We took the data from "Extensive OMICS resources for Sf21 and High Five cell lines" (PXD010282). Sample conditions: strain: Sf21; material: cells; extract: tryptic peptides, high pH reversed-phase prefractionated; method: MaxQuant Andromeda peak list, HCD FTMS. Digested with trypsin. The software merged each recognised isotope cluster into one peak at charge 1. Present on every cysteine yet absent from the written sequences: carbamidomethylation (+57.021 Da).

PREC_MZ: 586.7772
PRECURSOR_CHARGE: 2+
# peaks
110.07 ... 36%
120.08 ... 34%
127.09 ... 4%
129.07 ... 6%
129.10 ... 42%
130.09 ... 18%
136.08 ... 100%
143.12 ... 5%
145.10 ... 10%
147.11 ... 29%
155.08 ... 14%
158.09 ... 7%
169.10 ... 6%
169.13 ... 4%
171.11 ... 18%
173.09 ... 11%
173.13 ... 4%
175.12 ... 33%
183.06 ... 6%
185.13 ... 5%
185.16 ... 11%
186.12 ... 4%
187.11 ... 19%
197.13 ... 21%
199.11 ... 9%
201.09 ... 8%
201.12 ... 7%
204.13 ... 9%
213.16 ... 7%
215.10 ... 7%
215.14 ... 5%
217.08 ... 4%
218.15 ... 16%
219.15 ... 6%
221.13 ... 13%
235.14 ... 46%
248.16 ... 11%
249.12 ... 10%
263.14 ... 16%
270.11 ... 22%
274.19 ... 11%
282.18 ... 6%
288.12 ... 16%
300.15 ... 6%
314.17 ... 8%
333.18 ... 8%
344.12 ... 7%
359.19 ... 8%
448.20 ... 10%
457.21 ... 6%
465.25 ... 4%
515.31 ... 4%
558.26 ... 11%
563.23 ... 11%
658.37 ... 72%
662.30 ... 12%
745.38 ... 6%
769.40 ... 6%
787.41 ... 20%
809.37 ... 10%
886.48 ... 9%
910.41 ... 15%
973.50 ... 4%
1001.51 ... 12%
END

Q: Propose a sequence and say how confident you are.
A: VYTFVDDDAK (very high)

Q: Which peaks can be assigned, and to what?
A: 120.08 -> immonium F, 129.10 -> y1-H2O, 130.09 -> y1-NH3, 136.08 -> immonium Y, 147.11 -> y1, 201.12 -> y2-NH3, 218.15 -> y2, 235.14 -> a2, 263.14 -> b2, 333.18 -> y3, 448.20 -> y4, 563.23 -> y5, 662.30 -> y6, 809.37 -> y7, 910.41 -> y8

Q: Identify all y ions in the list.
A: y1, y2, y3, y4, y5, y6, y7 and y8.

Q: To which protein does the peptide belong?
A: Sodium/hydrogen exchanger 9B2 isoform X2 (LOC118265415, A0A9R0E9X2, Spodoptera frugiperda), residues 25 to 34.